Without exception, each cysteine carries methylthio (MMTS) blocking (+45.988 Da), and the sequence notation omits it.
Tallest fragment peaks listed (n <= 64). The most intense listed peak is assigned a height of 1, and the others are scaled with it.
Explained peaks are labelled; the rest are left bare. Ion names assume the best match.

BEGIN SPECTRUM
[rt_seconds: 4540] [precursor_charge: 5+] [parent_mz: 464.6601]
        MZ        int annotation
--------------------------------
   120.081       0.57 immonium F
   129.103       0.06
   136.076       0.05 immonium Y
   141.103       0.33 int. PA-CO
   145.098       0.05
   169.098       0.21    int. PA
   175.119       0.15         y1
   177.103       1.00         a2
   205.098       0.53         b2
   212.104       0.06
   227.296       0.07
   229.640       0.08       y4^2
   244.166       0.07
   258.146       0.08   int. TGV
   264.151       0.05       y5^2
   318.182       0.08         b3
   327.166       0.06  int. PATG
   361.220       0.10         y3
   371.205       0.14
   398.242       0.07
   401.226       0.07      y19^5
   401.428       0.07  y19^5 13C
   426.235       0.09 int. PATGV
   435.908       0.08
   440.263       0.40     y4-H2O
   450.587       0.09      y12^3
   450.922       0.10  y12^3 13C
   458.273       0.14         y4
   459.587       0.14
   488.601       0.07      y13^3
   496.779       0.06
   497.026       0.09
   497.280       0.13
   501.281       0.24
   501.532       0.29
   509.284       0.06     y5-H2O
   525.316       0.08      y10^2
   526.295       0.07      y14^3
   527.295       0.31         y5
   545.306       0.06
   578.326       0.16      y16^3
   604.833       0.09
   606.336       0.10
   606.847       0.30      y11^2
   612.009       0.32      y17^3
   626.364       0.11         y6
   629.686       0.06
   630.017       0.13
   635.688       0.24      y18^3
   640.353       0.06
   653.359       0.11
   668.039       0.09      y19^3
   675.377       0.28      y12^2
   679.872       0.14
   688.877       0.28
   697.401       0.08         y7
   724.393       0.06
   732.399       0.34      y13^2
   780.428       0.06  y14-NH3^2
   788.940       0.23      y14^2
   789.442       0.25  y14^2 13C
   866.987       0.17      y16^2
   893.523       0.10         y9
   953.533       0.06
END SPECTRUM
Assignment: GFLPATGVLNHYRPVAVS(-18.01)PSVR
Assignment confidence: 0.80
Runners-up: GFLPATGVLNHYRPVAVSPS(-18.01)VR 0.05
The site of the modification is ambiguous.

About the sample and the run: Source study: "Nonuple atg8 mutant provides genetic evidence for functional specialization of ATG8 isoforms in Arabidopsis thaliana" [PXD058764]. Sample: Arabidopsis thaliana. Sample conditions: strain: Col-0; material: seedlings, 7-day-old; extract: streptavidin pull-down of biotinylated proteins, on-bead trypsin digest. Peptides were generated by digestion with trypsin. Spectra from Orbitrap Exploris 480, fragmentation method HCD.